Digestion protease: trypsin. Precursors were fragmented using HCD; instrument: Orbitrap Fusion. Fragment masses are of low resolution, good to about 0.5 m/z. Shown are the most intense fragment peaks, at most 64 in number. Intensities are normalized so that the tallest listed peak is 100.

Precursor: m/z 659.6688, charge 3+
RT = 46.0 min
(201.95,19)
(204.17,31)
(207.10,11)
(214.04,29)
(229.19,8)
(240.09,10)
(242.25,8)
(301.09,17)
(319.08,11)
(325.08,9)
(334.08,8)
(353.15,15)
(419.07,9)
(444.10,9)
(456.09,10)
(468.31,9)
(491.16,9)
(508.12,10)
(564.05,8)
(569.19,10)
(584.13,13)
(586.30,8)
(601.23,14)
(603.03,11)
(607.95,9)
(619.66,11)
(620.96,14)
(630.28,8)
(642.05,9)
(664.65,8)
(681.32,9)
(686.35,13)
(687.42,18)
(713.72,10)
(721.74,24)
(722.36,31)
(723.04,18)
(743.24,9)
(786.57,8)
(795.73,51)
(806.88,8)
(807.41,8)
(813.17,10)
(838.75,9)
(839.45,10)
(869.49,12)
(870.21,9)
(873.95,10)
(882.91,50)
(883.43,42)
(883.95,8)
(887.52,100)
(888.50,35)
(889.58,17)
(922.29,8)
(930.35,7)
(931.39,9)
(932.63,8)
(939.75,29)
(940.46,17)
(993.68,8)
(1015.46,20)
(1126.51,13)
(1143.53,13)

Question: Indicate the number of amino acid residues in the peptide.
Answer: 18 residues.

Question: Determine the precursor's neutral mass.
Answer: It is 1975.985 Da, since (m/z − 1.00728) × 3 gives that value.

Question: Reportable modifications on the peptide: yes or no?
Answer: No, there is none to report.

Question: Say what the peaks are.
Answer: y2 +GK 204.17 | y3 +D 319.08 | y9 1015.46 | y9++ 508.12 | y10 +Q 1143.53 | y12++ +DL 686.35 | y13++ +A 722.36 | y14++ +F 795.73 | y15++ +S 838.75 | y16++ +S 882.91 | y17++ +N 939.75 | b2 +VN 214.04 | b3 +S 301.09 | y10-NH3 1126.51 | y14-H2O++ 786.57 | y17-H2O++ 930.35 | b16++ or y8 887.52

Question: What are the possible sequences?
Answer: VNSSFADLQKPQTELDGK (prob. 99%)

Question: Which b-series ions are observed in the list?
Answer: b2 and b3.

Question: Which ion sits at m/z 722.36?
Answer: The signal at m/z 722.36 is annotated y13++: the last 13 residues (ADLQKPQTELDGK), charge 2+.

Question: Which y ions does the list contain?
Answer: y2, y3, y9, y10, y12, y13, y14, y15, y16 and y17.

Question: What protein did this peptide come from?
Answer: Delta-1-pyrroline-5-carboxylate synthase A (P5CSA, P54887), residues 76 to 93 (other genes whose proteins hold it: 3).